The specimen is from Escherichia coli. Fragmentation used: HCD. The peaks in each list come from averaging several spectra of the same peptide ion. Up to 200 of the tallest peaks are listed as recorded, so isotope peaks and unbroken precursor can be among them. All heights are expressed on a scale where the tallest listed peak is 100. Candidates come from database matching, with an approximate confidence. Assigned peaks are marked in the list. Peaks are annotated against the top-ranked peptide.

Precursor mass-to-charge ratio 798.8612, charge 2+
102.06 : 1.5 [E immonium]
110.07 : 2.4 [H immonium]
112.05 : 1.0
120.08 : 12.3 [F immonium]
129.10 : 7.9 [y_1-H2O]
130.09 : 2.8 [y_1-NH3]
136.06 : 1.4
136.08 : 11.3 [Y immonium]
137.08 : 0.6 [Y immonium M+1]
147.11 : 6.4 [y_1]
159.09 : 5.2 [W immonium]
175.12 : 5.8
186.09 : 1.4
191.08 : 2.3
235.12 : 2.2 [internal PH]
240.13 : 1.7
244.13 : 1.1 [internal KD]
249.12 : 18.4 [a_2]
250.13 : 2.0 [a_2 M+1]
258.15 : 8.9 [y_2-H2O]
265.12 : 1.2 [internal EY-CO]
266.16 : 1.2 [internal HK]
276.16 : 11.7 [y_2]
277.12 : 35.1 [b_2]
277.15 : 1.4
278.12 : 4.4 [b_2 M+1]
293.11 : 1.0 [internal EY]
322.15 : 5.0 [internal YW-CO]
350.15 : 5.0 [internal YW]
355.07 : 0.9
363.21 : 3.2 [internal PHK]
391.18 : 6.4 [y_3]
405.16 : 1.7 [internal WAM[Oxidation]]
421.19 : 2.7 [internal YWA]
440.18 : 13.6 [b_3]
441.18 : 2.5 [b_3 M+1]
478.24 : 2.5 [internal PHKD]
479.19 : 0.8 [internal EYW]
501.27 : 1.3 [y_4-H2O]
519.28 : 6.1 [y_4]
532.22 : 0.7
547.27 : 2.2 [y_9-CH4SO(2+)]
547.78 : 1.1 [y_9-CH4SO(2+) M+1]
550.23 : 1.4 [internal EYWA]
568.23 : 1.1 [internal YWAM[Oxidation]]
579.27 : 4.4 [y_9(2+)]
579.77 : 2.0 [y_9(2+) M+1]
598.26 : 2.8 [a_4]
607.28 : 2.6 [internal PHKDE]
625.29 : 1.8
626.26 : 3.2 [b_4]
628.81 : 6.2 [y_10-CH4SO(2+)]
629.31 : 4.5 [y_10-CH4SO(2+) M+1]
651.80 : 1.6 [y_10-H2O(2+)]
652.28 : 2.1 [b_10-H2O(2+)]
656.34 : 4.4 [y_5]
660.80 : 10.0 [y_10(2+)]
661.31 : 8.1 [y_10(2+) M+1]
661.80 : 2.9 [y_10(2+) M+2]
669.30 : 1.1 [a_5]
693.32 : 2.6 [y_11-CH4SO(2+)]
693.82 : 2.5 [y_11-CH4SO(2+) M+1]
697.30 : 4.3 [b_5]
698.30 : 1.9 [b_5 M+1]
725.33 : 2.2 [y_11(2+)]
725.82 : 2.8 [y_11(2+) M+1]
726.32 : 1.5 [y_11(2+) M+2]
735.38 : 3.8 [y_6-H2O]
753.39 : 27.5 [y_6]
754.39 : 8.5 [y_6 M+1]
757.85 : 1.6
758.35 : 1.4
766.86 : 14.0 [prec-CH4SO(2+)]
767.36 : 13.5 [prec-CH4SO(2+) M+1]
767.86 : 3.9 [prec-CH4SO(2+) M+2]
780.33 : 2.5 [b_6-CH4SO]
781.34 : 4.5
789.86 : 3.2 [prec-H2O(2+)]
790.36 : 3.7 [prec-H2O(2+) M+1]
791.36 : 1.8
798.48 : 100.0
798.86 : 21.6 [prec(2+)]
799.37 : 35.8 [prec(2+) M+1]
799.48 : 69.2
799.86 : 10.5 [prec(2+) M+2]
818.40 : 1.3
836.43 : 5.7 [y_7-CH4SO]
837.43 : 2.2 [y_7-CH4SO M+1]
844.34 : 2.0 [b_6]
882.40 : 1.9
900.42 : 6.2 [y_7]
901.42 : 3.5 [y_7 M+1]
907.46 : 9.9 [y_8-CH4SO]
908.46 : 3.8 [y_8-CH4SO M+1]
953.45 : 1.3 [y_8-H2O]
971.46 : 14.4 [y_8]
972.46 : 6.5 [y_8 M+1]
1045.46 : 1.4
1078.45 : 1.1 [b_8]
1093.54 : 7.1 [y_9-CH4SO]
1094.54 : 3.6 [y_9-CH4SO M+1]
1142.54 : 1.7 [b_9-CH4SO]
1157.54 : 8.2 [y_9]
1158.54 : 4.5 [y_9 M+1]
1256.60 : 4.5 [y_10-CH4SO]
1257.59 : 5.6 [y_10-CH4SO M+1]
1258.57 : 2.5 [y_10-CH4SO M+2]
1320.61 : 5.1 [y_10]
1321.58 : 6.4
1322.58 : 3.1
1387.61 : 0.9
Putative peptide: FEYWAM[Oxidation]PHKDEK
Match confidence: high, 99%
Modified residues: oxidation on M6; Theoretical neutral mass: 1595.7079 Da; Bond coverage: 11 of 11; Source protein: Protein/nucleic acid deglycase 1 (hchA, P31658)